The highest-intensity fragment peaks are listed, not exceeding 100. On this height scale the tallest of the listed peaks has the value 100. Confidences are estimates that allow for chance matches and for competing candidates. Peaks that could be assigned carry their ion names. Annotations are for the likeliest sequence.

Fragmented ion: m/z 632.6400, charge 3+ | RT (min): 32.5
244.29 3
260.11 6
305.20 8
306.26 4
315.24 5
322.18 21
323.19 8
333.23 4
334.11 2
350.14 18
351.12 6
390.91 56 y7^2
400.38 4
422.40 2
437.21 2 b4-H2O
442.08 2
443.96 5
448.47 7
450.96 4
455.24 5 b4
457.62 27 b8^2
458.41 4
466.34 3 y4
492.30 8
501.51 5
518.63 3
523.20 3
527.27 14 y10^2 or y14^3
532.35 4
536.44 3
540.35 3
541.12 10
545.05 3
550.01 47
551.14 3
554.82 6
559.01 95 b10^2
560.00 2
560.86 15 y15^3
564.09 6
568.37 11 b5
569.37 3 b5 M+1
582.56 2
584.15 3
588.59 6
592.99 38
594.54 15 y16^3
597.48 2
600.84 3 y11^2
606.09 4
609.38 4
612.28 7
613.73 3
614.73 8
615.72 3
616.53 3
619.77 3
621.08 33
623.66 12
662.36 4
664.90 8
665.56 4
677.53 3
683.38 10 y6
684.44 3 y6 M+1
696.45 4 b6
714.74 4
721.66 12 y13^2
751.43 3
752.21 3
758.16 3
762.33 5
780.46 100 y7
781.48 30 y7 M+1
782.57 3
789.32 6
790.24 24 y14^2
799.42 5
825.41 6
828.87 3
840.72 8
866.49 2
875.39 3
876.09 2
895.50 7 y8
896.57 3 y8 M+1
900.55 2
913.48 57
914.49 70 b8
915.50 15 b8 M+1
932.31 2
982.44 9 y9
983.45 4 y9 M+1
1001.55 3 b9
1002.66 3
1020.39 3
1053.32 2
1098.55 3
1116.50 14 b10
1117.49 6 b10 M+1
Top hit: DTTHIKFASDPGC[Carbamidomethyl]AFTK
Assignment confidence: almost certain, 99%
Theoretical neutral mass: 1894.8883 Da
Precursor error: +5.2 ppm
Share of listed intensity explained: 53%
Species: Saccharomyces cerevisiae
Neutral mass: 1894.898 Da

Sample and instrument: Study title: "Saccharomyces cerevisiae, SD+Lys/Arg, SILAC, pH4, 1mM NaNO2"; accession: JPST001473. In terms of species, the sample is from Saccharomyces cerevisiae. The sample: material: whole cells; medium: SD medium pH 4.0 with arginine and lysine; time: 1 h; extract: SDS-PAGE gel slice, trypsin digest; silac mix: light untreated control and heavy 1 mM NaNO2. Protease for the digest: trypsin. The fragmentation method was CID, and the measurements were made on LTQ Orbitrap. Fragment masses are of low resolution, good to about 0.5 m/z.